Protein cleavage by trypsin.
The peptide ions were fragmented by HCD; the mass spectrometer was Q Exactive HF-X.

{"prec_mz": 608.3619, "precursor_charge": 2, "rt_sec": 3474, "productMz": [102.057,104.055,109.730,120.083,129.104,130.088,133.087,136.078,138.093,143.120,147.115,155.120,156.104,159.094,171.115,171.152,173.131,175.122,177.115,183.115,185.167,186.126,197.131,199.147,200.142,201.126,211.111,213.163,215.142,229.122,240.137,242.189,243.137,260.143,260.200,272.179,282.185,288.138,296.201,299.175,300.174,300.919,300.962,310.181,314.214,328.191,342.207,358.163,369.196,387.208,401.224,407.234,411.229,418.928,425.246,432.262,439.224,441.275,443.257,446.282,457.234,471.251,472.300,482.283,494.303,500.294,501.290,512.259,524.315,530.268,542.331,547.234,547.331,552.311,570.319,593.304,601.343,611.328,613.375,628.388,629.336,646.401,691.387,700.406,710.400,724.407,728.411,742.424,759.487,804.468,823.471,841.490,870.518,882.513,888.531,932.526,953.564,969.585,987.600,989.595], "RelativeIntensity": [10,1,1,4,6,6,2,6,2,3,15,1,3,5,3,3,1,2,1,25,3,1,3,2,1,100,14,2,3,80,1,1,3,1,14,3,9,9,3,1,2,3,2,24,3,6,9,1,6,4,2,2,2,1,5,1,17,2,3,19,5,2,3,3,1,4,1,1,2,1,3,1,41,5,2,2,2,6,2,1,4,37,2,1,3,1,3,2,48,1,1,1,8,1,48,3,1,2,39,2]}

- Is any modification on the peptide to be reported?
  No modifications to list.

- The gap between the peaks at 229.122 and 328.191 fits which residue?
  The peaks are 99.069 apart, matching valine (V) with residue mass 99.068.

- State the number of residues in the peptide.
  It has 10 residues.

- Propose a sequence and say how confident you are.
  EVVELVTWIK (high, 99%)

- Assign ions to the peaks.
  147.115 is y1; 260.200 is y2; 446.282 is y3; 547.331 is y4; 646.401 is y5; 759.487 is y6; 888.531 is y7; 987.600 is y8; 494.303 is y8++; 229.122 is b2; 328.191 is b3; 457.234 is b4; 570.319 is b5; 129.104 is y1-H2O; 130.088 is y1-NH3; 242.189 is y2-H2O; 628.388 is y5-H2O; 870.518 is y7-H2O; 969.585 is y8-H2O; 211.111 is b2-H2O; 310.181 is b3-H2O; 439.224 is b4-H2O; 552.311 is b5-H2O; 102.057 is a1; 201.126 is a2; 171.152 is VV-CO internal; 185.167 is LV-CO internal; 199.147 is VV internal; 213.163 is LV internal; 215.142 is EL-CO internal; 243.137 is EL internal; 260.143 is TW-CO internal; 272.179 is WI-CO internal; 288.138 is TW internal; 296.201 is LVT-H2O internal; 300.174 is WI internal; 314.214 is LVT internal; 342.207 is VEL internal; 369.196 is VTW-H2O internal; 387.208 is VTW internal; 401.224 is TWI internal; 441.275 is VVEL internal; 443.257 is ELVT internal; 500.294 is LVTW internal; 159.094 is imm W

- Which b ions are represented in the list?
  b2, b3, b4 and b5.

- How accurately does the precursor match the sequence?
  The error is +14.9 ppm, given a calculated m/z of 608.3528.

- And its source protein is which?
  UDP-N-acetylenolpyruvoylglucosamine reductase (murB, A0A2R8A315, Carnobacterium divergens), residues 44 to 53.